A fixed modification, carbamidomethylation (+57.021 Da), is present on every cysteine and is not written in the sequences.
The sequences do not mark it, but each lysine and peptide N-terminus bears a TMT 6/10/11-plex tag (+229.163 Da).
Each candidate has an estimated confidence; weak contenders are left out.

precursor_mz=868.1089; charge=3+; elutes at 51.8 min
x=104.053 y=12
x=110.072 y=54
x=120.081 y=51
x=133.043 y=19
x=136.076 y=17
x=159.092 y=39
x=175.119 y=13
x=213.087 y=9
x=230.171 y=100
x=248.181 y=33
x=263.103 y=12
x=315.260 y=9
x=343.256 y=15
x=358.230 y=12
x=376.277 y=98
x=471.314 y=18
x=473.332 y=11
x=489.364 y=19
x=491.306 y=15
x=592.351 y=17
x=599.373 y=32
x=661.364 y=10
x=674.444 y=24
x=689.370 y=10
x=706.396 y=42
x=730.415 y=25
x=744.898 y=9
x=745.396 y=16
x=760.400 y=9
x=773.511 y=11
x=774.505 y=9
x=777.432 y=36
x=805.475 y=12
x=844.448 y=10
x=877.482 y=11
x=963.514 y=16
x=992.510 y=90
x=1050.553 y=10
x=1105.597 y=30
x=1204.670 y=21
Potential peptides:
1) QLQMFDIVCSTSWANTDK (0.99)
Theoretical neutral mass: 2601.2973 Da; Precursor mass error: +2.9 ppm; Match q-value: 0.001; Protein: Collagen alpha-1(XIV) chain (COL14A1, Q05707); Protein's organism: Homo sapiens; Cleavage: one end was not made by the enzyme; Order taken from the database: C9-T11
Fragment annotation:
- 230.171: tag ion
- 376.277: y1
- 992.510: b6
- 120.081: imm. F
- 706.396: y4
- 159.092: imm. W
- 777.432: y5
- 599.373: b3
- 1105.597: b7
- 730.415: b4
- 1204.670: b8
- 133.043: imm. C(cam)
- 471.314: b2
- 592.351: y3
- 963.514: y6
- 491.306: y2
- 104.053: imm. M
- 358.230: b1
- 263.103: internal-FD
- 877.482: b5
- 1050.553: y7
- 689.370: y4-NH3
- 760.400: y5-NH3

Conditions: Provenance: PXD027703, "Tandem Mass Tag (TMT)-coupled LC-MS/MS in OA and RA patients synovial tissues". Sample: Homo sapiens. Synovial tissue lysed in SDT buffer (SDS, Tris, DTT), trypsin digestion, TMT labelling, high pH reversed-phase fractionation into fractions, LC-MS/MS on Q Exactive. The sample: run type: fraction series; material: synovial tissue; mixed groups: rheumatoid arthritis pools and osteoarthritis pools; extract: high pH reversed-phase peptide fraction. Enzyme: trypsin. MS instrument: Q Exactive | fragmentation: HCD.